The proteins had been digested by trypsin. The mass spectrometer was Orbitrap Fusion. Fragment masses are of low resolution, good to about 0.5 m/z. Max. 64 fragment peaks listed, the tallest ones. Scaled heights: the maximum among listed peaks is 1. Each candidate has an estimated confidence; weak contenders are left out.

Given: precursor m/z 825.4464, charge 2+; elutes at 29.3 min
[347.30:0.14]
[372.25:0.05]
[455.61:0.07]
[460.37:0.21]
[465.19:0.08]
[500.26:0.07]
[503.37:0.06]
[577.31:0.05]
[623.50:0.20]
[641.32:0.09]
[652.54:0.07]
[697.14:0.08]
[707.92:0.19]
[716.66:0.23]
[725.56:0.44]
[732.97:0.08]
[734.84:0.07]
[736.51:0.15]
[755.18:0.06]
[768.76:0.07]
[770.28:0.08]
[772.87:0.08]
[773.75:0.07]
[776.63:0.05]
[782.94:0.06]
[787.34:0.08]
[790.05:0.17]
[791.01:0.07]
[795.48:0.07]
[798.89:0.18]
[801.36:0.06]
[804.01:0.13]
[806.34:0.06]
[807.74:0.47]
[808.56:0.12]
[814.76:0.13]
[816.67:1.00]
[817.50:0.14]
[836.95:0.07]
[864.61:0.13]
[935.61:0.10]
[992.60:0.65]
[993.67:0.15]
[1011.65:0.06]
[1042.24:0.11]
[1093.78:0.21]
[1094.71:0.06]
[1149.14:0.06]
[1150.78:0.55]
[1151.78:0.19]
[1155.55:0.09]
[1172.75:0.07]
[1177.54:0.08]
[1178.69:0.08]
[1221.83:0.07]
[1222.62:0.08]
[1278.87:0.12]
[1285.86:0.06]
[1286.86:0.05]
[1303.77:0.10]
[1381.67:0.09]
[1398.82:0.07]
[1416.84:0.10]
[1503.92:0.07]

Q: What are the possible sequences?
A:
* SIGNGAGTGAQLYLLSK (confidence 99%)

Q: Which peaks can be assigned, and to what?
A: y3 (347.30), b4 (372.25), y4 (460.37), b6 (500.26), y5 (623.50), b8-NH3 (641.32), y14++ (697.14), y15-H2O++ (716.66), y15++ (725.56), y6 (736.51), parent-H2O++ (816.67), y7 (864.61), y8 (935.61), y9 (992.60), y9 isotope (993.67), y10 (1093.78), y10 isotope (1094.71), y11 (1150.78), y11 isotope (1151.78), b13-H2O (1172.75), y12 (1221.83), y13 (1278.87), b14-H2O (1285.86), b14 (1303.77), b15-H2O (1398.82), b15 (1416.84), b16 (1503.92)

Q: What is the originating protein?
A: Corrinoid activation enzyme RamQ (ramQ, P0DX10), residues 537 to 553 (other genes whose proteins hold it: 2).